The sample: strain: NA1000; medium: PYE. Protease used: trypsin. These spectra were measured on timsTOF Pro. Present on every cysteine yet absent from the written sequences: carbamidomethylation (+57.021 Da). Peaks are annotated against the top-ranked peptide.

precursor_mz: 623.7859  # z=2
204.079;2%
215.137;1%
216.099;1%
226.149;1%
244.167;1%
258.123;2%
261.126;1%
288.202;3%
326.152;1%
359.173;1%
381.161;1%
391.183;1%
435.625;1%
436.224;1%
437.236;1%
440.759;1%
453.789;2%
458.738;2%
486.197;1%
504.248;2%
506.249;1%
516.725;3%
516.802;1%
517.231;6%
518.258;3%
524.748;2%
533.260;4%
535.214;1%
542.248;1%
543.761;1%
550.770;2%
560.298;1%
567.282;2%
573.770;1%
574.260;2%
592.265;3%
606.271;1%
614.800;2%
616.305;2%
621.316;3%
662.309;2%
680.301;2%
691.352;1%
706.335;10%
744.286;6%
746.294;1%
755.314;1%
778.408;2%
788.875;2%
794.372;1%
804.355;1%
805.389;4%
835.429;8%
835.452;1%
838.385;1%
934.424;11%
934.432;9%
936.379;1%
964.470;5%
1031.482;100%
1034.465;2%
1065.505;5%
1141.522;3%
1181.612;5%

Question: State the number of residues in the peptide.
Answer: Residue count: 11.

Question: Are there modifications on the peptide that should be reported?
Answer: No, nothing to report.

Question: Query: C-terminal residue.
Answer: The residue is arginine (R).

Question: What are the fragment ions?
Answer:
y2: 288.202
y4: 518.258
y6: 706.335
y8: 934.432
y9: 1031.482
b2: 216.099
y10-H2O: 1141.522
int(PPM): 326.152

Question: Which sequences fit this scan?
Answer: SQPPMTSDDLR [95%]

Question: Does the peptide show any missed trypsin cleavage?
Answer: The peptide contains none.

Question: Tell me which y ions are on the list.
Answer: y2, y4, y6, y8 and y9.

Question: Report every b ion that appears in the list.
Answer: b2.